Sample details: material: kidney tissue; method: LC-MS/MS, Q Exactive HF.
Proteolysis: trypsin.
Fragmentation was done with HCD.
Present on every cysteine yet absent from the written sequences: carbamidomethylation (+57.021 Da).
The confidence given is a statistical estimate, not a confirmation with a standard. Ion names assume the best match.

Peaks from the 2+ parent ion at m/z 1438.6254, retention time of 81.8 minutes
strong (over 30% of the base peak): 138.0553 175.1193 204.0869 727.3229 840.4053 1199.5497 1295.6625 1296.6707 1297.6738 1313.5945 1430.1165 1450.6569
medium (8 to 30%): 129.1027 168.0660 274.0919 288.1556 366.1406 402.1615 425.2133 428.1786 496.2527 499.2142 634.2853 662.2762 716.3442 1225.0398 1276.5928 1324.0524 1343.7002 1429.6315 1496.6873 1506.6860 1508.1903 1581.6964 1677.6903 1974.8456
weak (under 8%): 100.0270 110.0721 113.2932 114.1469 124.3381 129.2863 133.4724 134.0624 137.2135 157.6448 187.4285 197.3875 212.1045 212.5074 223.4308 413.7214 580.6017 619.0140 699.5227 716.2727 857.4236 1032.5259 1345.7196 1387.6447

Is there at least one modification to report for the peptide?
Negative.

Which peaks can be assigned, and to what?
{"110.07": "immonium H", "175.12": "y1", "212.10": "b2", "425.21": "y3", "428.18": "b4", "496.25": "y4", "499.21": "b5", "634.29": "a6", "662.28": "b6", "727.32": "y6", "840.41": "y7", "1199.55": "y10", "1225.04": "y20^2+", "1313.59": "y11", "1429.63": "p-H2O^2+", "1430.12": "p-NH3^2+", "1450.66": "y12", "1581.70": "y13", "1677.69": "b14"}

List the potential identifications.
NPTDAYQLNYDMHNPFDICAASYR (near certain, 99%)